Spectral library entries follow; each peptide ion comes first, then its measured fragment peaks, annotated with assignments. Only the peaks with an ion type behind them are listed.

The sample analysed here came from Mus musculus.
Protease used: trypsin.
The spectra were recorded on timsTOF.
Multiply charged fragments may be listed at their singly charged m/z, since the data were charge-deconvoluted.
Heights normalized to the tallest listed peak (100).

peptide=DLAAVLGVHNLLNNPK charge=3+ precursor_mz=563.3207
129.1024/23% "y1-H2O"
130.0859/5% "y1-NH3"
147.1131/9% "y1"
201.1235/100% "a2"
229.1195/32% "b2"
242.1498/15% "int(AAV)"
244.1655/20% "y2"
284.1964/9% "int(AVL)"
300.1548/16% "b3"
812.4633/11% "y7"
949.5217/32% "y8"
1105.6086/10% "y10"
1218.6960/20% "y11"
1317.7625/10% "y12"
1388.8055/11% "y13"
1459.8364/16% "y14"
Confidence: firm

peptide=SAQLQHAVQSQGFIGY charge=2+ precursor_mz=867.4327
182.0811/19% "y1"
239.1022/19% "y2"
273.1186/14% "int(SQG)"
352.1874/23% "y3"
609.3104/18% "b12-H2O 2+"
665.3350/18% "b6"
736.3762/41% "b7"
788.3986/18% "y14 2+"
835.4450/73% "b8"
963.5018/54% "b9"
1032.5238/13% "b10-H2O"
1050.5306/16% "b10"
1160.5789/14% "b11-H2O"
1178.5942/17% "b11"
1218.5896/21% "b12-NH3"
1235.6147/100% "b12"
1382.6832/39% "b13"
Confidence: firm